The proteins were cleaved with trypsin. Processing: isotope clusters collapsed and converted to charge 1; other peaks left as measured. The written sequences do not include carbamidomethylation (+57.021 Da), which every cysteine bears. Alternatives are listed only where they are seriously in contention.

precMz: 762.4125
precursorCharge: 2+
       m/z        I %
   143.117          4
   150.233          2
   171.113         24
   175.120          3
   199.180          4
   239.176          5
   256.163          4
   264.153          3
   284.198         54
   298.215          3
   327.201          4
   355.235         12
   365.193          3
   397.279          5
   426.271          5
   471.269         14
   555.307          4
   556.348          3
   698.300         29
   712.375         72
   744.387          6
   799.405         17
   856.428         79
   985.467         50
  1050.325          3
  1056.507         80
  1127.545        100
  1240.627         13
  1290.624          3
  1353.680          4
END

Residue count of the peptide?
Number of residues: 16.

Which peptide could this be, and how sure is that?
* AVLIAAEGSPGSPQAR (99%)

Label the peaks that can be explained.
1127.55 → y12
1056.51 → y11
856.43 → y9
712.38 → y7
284.20 → b3
985.47 → y10
171.11 → b2
799.41 → y8
471.27 → y4
1240.63 → y13
397.28 → b4
143.12 → a2
256.16 → int IAA
175.12 → y1
298.22 → int LIA

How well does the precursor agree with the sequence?
Referenced to the computed m/z of 762.4125, the error is +0.1 ppm.

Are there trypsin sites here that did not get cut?
No.